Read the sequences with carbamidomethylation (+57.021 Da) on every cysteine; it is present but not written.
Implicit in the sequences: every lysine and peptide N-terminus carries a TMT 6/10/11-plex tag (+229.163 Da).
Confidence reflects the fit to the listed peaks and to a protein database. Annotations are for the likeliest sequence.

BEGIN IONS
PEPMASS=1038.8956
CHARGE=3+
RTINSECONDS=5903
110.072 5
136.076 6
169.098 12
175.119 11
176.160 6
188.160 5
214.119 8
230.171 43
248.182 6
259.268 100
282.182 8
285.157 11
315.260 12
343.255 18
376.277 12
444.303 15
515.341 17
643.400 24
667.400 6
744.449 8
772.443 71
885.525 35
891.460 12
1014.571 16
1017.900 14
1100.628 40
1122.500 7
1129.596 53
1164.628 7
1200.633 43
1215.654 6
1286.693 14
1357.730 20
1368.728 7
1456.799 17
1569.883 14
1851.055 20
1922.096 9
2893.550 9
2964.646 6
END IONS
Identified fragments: 175.119 is y1 +R, 1164.628 is y7, 343.255 is b1 +L, 444.303 is b2 +T, 515.341 is b3 +A, 643.400 is b4 +Q, 772.443 is b5 +E, 885.525 is b6 +I, 1014.571 is b7 +E, 1129.596 is b8 +D, 1200.633 is b9 +A, 1368.728 is b11 +PA, 1100.628 is y7-CH4SO, 1215.654 is y8-CH4SO, 1286.693 is y9-CH4SO, 1357.730 is y10-CH4SO, 1456.799 is y11-CH4SO, 1569.883 is y12-CH4SO, 1851.055 is y15-CH4SO, 1922.096 is y16-CH4SO, 315.260 is a1, 744.449 is a5, 169.098 is int. AP, 282.182 is int. PAI, 230.171 is intact tag
Proposed sequence: LTAQEIEDAPAIIVAADKQVEM(+15.99)ER
How sure: near certain
Not ruled out: nothing close
Modified residues: oxidation on M22; Elemental formula: C129[13C]8H230N32[15N]2O45S; Calculated monoisotopic mass: 3113.6684 Da; Protein match: PTS system fructose-specific EIIABC component (fruA, P71012); Protein positions: 217-240; Taxon: Bacillus subtilis; Stretches of unproven order: P10-A11, I12-D17, K18-E23

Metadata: The sample under study is from Bacillus subtilis PY79. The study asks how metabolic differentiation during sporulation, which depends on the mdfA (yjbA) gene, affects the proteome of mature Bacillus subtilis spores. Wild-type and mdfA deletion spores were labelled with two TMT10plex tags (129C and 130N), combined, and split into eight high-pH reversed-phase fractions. Sample conditions: strain: PY79; material: mature spores; extract: high pH reversed-phase peptide fraction; fraction: 3. Enzymatic digestion was performed using trypsin. Measurements were performed with Orbitrap Fusion as the instrument.